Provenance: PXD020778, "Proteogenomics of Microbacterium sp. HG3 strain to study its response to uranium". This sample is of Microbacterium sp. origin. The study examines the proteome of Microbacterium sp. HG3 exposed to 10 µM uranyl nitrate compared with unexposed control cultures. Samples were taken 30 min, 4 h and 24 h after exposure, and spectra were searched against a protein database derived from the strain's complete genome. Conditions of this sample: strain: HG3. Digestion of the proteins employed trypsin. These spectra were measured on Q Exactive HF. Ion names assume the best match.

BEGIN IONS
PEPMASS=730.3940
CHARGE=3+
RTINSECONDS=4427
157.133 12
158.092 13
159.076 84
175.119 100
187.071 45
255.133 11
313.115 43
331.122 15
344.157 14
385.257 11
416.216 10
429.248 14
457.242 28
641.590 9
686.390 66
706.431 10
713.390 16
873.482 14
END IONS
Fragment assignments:
175.119: y1
385.257: y3
706.431: y6
873.482: y15^2+
187.071: b2
331.122: b4
158.092: y1-17
313.115: b4-18
159.076: a2
Proposed peptide: DASGIAQVVIRDEEIAHPLR - 0.90
Molecular formula: C94H157N29O31
Monoisotopic mass: 2188.1600 Da
Error: +0.1 ppm
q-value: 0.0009
From protein: Aspartate--tRNA ligase (aspS, A0ACD4B8C9)